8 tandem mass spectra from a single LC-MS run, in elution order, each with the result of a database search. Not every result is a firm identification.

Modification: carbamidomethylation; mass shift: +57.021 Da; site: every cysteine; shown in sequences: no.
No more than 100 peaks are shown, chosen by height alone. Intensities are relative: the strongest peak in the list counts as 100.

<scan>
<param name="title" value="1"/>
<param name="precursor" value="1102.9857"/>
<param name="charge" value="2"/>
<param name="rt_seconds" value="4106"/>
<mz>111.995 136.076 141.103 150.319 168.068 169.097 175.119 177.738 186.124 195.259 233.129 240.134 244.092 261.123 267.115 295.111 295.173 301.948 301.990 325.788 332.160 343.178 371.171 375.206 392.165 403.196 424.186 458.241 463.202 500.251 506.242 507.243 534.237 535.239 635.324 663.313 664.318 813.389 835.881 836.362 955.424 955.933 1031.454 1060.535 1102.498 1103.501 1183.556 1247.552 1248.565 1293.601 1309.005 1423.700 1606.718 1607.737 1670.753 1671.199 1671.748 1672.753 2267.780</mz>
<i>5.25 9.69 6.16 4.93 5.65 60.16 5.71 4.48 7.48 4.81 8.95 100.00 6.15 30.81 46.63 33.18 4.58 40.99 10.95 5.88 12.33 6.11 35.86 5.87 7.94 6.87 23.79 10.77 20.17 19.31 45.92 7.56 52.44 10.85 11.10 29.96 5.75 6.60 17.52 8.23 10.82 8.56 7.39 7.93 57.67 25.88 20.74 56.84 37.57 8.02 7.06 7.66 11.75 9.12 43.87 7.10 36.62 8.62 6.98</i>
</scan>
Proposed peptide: MYPAAPYYPM[Oxidation]YGGHQQQVS isolated at M+1 80%
Peak annotations: [(136.076, "Y immonium"), (240.134, "PAA internal"), (267.115, "a2"), (295.111, "b2"), (332.160, "YPA internal"), (392.165, "b3"), (403.196, "YPAA internal"), (424.186, "PYY internal"), (463.202, "b4"), (500.251, "PAAPY internal"), (506.242, "a5"), (507.243, "a5 13C"), (534.237, "b5"), (535.239, "b5 13C"), (663.313, "PAAPYY internal"), (664.318, "PAAPYY internal 13C"), (835.881, "y14²⁺"), (955.424, "y17²⁺"), (955.933, "y17²⁺ 13C"), (1183.556, "y11-CH4SO"), (1247.552, "y11"), (1248.565, "y11 13C"), (1670.753, "y14"), (1671.748, "y14 13C"), (1672.753, "y14 13C2")]

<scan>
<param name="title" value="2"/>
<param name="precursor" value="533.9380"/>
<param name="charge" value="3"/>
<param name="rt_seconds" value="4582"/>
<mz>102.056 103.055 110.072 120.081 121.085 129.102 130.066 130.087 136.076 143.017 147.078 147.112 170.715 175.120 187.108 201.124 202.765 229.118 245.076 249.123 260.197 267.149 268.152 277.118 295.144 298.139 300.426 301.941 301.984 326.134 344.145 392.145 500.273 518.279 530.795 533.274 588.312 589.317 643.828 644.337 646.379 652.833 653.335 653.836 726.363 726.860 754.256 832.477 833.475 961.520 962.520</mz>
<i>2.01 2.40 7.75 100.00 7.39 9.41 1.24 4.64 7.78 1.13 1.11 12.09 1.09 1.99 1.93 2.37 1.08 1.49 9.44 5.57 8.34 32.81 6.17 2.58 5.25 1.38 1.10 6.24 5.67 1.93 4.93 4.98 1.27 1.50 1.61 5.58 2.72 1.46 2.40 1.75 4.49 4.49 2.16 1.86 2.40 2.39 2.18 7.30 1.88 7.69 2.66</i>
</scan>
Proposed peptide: FFEDVESVKEELK isolated at M+1 99%
Molecular formula: C73H111N15O25
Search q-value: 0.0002
Protein match: Syntaxin-121 (SYP121, Q9ZSD4)
Peak annotations: [(102.056, "E immonium"), (120.081, "F immonium"), (121.085, "F immonium 13C"), (129.102, "y1-H2O"), (130.087, "y1-NH3"), (147.112, "y1"), (187.108, "SV internal"), (201.124, "VE-CO internal"), (229.118, "VE internal"), (245.076, "ED internal"), (249.123, "FE-CO internal"), (260.197, "y2"), (267.149, "a2"), (268.152, "a2 13C"), (277.118, "FE internal"), (295.144, "b2"), (326.134, "EDV-H2O internal"), (344.145, "EDV internal"), (392.145, "FED internal"), (500.273, "y4-H2O"), (518.279, "y4"), (530.795, "y9²⁺"), (588.312, "y10²⁺"), (643.828, "y11-H2O²⁺"), (646.379, "y5"), (652.833, "y11²⁺"), (653.335, "y11²⁺ 13C"), (653.836, "y11²⁺ 13C2"), (726.363, "y12²⁺"), (726.860, "y12²⁺ 13C"), (832.477, "y7"), (833.475, "y7 13C"), (961.520, "y8"), (962.520, "y8 13C")]

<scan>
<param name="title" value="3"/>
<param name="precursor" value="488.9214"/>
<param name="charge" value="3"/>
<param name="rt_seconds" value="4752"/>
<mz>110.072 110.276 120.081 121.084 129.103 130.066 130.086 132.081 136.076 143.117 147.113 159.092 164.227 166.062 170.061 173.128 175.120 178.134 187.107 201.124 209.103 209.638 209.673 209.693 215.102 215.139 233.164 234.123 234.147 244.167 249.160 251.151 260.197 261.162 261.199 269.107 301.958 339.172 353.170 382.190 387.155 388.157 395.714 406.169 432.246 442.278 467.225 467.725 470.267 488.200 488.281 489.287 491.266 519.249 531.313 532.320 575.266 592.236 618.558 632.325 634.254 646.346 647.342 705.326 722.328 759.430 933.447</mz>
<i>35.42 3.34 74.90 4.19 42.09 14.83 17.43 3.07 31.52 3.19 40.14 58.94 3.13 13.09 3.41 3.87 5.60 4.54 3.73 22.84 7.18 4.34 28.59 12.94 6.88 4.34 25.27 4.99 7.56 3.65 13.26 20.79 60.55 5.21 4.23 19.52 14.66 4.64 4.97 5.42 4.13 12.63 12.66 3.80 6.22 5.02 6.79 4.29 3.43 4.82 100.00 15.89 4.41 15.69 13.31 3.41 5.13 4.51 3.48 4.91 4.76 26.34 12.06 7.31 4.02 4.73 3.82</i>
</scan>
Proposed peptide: LHMHWIDVGDLK isolated at M+1 99%
Molecular formula: C67H102N18O17S
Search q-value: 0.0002
Peak annotations: [(110.072, "H immonium"), (129.103, "y1-H2O"), (130.086, "y1-NH3"), (147.113, "y1"), (159.092, "W immonium"), (187.107, "DV-CO internal"), (215.102, "DV internal"), (251.151, "b2"), (260.197, "y2"), (261.199, "y2 13C"), (269.107, "HM internal"), (353.170, "b5²⁺"), (382.190, "b3"), (406.169, "HMH internal"), (432.246, "y4"), (467.225, "b7²⁺"), (467.725, "b7²⁺ 13C"), (519.249, "b4"), (531.313, "y5"), (532.320, "y5 13C"), (646.346, "y6"), (705.326, "b5"), (759.430, "y7"), (933.447, "b7")]

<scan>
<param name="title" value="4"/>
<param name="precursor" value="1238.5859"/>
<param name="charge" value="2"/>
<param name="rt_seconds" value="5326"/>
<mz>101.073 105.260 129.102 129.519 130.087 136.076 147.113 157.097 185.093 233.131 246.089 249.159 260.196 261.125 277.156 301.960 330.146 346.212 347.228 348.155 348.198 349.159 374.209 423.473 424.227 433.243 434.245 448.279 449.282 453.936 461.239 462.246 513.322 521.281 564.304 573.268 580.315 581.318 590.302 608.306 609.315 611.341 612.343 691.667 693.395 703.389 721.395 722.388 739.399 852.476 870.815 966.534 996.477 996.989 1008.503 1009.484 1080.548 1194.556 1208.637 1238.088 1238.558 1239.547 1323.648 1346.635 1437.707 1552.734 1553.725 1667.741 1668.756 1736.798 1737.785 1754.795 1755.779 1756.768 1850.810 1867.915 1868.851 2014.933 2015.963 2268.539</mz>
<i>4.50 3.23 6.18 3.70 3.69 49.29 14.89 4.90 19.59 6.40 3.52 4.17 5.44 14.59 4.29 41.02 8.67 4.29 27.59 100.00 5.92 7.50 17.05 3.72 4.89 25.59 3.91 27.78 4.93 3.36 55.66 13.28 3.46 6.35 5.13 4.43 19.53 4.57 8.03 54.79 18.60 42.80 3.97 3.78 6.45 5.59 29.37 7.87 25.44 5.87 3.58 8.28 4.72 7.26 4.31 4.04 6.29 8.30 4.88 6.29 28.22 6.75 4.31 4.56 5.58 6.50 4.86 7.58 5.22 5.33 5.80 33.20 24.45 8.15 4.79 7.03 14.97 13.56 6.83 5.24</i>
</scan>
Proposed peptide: SPYIFISDDNDQNNLQYTSLK isolated at M+1 99%
Molecular formula: C109H163N27O39
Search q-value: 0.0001
Peak annotations: [(101.073, "Q immonium"), (129.102, "y1-H2O"), (130.087, "y1-NH3"), (136.076, "Y immonium"), (147.113, "y1"), (157.097, "a2"), (185.093, "b2"), (233.131, "PY-CO internal"), (249.159, "YI-CO internal"), (260.196, "y2"), (261.125, "PY internal"), (277.156, "YI internal"), (330.146, "b3-H2O"), (347.228, "y3"), (348.155, "b3"), (349.159, "b3 13C"), (374.209, "PYI internal"), (424.227, "YIF internal"), (433.243, "a4"), (434.245, "a4 13C"), (448.279, "y4"), (449.282, "y4 13C"), (461.239, "b4"), (462.246, "b4 13C"), (580.315, "a5"), (581.318, "a5 13C"), (590.302, "b5-H2O"), (608.306, "b5"), (609.315, "b5 13C"), (611.341, "y5"), (612.343, "y5 13C"), (693.395, "a6"), (703.389, "b6-H2O"), (721.395, "b6"), (739.399, "y6"), (852.476, "y7"), (966.534, "y8"), (1080.548, "y9"), (1194.556, "y20²⁺"), (1208.637, "y10"), (1238.088, "parent²⁺"), (1323.648, "y11"), (1437.707, "y12"), (1552.734, "y13"), (1553.725, "y13 13C"), (1667.741, "y14"), (1668.756, "y14 13C"), (1736.798, "b15"), (1754.795, "y15"), (1850.810, "y16-NH3"), (2014.933, "y17")]

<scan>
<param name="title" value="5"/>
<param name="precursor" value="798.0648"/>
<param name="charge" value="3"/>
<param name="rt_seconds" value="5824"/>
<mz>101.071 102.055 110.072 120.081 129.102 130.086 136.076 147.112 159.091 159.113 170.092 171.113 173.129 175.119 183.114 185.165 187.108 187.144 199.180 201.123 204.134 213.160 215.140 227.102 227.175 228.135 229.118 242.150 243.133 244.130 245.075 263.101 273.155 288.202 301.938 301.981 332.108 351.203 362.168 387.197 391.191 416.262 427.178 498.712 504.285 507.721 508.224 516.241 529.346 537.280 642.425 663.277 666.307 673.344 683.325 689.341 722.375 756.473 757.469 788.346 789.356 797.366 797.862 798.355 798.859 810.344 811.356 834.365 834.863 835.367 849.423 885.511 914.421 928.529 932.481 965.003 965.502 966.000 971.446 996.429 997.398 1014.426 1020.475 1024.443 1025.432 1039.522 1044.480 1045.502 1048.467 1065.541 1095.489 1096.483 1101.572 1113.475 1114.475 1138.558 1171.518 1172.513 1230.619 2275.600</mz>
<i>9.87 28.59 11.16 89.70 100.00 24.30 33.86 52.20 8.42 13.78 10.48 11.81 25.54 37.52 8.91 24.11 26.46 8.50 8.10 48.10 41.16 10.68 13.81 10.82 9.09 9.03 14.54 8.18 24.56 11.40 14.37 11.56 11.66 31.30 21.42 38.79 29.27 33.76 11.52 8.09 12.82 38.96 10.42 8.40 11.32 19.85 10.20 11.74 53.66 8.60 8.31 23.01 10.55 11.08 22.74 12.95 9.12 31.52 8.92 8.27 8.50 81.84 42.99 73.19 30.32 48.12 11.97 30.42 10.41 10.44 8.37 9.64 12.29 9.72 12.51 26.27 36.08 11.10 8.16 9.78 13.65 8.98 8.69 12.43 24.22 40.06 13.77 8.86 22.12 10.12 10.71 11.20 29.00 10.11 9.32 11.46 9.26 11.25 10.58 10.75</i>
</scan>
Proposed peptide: LDCKDETSVLESEENILQLR isolated at M+1 99%
Molecular formula: C99H167N27O39S
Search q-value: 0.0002
Peak annotations: [(101.071, "Q immonium"), (102.055, "E immonium"), (175.119, "y1"), (201.123, "a2"), (229.118, "b2"), (288.202, "y2"), (416.262, "y3"), (529.346, "y4"), (642.425, "y5"), (756.473, "y6"), (757.469, "y6 13C"), (885.511, "y7"), (1048.467, "b9"), (1101.572, "y9"), (1230.619, "y10")]

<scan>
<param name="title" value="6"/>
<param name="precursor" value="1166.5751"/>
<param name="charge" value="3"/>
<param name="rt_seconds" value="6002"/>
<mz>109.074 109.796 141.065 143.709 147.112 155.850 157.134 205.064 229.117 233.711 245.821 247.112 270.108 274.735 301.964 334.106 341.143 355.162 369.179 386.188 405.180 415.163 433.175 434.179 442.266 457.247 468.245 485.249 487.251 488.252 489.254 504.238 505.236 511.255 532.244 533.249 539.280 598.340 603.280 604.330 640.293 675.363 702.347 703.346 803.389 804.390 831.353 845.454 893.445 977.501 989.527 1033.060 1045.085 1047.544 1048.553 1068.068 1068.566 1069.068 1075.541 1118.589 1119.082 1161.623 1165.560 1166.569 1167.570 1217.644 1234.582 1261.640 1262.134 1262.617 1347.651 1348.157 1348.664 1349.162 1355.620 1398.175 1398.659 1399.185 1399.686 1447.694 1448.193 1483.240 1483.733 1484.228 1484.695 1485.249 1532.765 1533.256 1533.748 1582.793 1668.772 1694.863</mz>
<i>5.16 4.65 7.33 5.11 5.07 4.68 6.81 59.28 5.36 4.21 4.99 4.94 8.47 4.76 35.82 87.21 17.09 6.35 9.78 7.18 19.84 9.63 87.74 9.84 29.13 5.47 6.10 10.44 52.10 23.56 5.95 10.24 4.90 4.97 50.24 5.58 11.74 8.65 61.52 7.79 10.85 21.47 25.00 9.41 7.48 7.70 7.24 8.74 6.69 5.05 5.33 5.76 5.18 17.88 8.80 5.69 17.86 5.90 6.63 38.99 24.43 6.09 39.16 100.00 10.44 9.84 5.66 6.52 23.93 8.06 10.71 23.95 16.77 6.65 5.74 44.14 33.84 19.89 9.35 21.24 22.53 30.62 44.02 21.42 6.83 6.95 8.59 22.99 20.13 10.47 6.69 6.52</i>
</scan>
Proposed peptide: M[Oxidation]GEVVAVTGDGTNDAPALHEADIGLAMGIAGTEVAK isolated at M+1 90%
Molecular formula: C147H242N40O54S2
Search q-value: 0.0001
Peak annotations: [(141.065, "b2-CH4SO"), (147.112, "y1"), (205.064, "b2"), (229.117, "EV internal"), (270.108, "b3-CH4SO"), (334.106, "b3"), (355.162, "DAPA internal"), (405.180, "a4"), (415.163, "b4-H2O"), (433.175, "b4"), (434.179, "b4 13C"), (468.245, "b5-CH4SO"), (532.244, "b5"), (533.249, "b5 13C"), (539.280, "b6-CH4SO"), (603.280, "b6"), (604.330, "y6"), (675.363, "y7"), (702.347, "b7"), (703.346, "b7 13C"), (803.389, "b8"), (804.390, "b8 13C"), (845.454, "y9"), (1047.544, "y11"), (1048.553, "y11 13C"), (1068.068, "y22²⁺"), (1068.566, "y22²⁺ 13C"), (1069.068, "y22²⁺ 13C2"), (1217.644, "y13"), (1261.640, "y26²⁺"), (1262.134, "y26²⁺ 13C"), (1347.651, "y28²⁺"), (1348.157, "y28²⁺ 13C"), (1348.664, "y28²⁺ 13C2"), (1349.162, "y28²⁺ 13C3"), (1398.175, "y29²⁺"), (1447.694, "y30²⁺"), (1448.193, "y30²⁺ 13C"), (1483.240, "y31²⁺"), (1483.733, "y31²⁺ 13C"), (1484.228, "y31²⁺ 13C2"), (1532.765, "y32²⁺"), (1533.256, "y32²⁺ 13C"), (1533.748, "y32²⁺ 13C2")]

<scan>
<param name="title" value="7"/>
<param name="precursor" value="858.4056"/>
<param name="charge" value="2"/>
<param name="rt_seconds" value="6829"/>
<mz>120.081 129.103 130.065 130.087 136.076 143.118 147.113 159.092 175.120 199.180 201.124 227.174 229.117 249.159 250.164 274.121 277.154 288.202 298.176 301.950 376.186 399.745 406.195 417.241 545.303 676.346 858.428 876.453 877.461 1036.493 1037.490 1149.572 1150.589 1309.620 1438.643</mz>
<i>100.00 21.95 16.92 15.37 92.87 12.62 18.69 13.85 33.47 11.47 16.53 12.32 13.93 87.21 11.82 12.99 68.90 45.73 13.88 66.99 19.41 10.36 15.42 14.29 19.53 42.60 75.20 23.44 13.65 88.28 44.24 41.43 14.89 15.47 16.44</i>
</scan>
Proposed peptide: YLECLCSLMQELR isolated at M+1 99%
Molecular formula: C72H119N19O23S3
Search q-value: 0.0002
Peak annotations: [(136.076, "Y immonium"), (175.120, "y1"), (201.124, "SL internal"), (249.159, "a2"), (250.164, "a2 13C"), (274.121, "CL internal"), (277.154, "b2"), (288.202, "y2"), (406.195, "b3"), (417.241, "y3"), (545.303, "y4"), (676.346, "y5"), (876.453, "y7"), (877.461, "y7 13C"), (1036.493, "y8"), (1037.490, "y8 13C"), (1149.572, "y9"), (1309.620, "y10"), (1438.643, "y11")]

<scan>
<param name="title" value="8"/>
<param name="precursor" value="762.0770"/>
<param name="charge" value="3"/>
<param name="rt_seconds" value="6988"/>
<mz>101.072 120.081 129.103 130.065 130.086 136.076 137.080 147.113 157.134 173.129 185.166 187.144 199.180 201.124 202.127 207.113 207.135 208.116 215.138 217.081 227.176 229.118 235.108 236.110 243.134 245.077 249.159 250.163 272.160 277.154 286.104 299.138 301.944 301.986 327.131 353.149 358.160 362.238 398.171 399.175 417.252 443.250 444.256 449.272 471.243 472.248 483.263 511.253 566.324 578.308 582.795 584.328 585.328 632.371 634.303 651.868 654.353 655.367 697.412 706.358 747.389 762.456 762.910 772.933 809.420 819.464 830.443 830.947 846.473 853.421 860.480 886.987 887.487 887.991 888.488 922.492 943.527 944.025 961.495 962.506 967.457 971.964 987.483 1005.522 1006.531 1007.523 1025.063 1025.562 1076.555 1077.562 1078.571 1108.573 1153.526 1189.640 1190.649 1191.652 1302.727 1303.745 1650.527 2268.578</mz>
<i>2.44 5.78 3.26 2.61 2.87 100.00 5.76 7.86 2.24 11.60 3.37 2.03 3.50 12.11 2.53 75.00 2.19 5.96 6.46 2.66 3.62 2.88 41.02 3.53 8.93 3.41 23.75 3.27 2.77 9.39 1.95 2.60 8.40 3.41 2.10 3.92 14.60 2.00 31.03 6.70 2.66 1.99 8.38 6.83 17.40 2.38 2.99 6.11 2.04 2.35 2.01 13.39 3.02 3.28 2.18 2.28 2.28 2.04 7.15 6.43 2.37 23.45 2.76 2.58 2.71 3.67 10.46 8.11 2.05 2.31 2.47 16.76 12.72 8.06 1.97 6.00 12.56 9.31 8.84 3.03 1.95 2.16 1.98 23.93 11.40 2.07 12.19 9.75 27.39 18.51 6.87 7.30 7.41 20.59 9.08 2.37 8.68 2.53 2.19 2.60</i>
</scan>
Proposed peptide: AYYILDELLIAGELQESSKK isolated at M+1 99%
Molecular formula: C104H167N23O34
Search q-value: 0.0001
Peak annotations: [(101.072, "Q immonium"), (129.103, "y1-H2O"), (130.086, "y1-NH3"), (136.076, "Y immonium"), (137.080, "Y immonium 13C"), (147.113, "y1"), (199.180, "IL-CO internal"), (201.124, "LD-CO internal"), (202.127, "LD-CO internal 13C"), (207.113, "a2"), (208.116, "a2 13C"), (215.138, "EL-CO internal"), (217.081, "ES internal"), (227.176, "IL internal"), (229.118, "LD internal"), (235.108, "b2"), (236.110, "b2 13C"), (243.134, "EL internal"), (245.077, "DE internal"), (249.159, "YI-CO internal"), (250.163, "YI-CO internal 13C"), (277.154, "YI internal"), (299.138, "YY-CO internal"), (327.131, "YY internal"), (358.160, "LDE internal"), (362.238, "y3"), (398.171, "b3"), (399.175, "b3 13C"), (449.272, "y4"), (471.243, "ILDE internal"), (472.248, "ILDE internal 13C"), (483.263, "a4"), (511.253, "b4"), (578.308, "y5"), (651.868, "y12²⁺"), (772.933, "y14²⁺"), (819.464, "y7"), (830.443, "y15²⁺"), (830.947, "y15²⁺ 13C"), (886.987, "y16²⁺"), (887.487, "y16²⁺ 13C"), (887.991, "y16²⁺ 13C2"), (888.488, "y16²⁺ 13C3"), (943.527, "y17²⁺"), (944.025, "y17²⁺ 13C"), (1005.522, "y9"), (1006.531, "y9 13C"), (1025.063, "y18²⁺"), (1025.562, "y18²⁺ 13C"), (1076.555, "y10"), (1077.562, "y10 13C"), (1078.571, "y10 13C2"), (1189.640, "y11"), (1190.649, "y11 13C"), (1191.652, "y11 13C2"), (1302.727, "y12")]

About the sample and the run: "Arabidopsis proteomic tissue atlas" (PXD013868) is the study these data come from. The sample is from Arabidopsis thaliana. Recorded for this sample: strain: Columbia-0; genotype: wild type. Digestion enzyme: trypsin. The peptide ions were fragmented by HCD; the mass spectrometer was Q Exactive HF.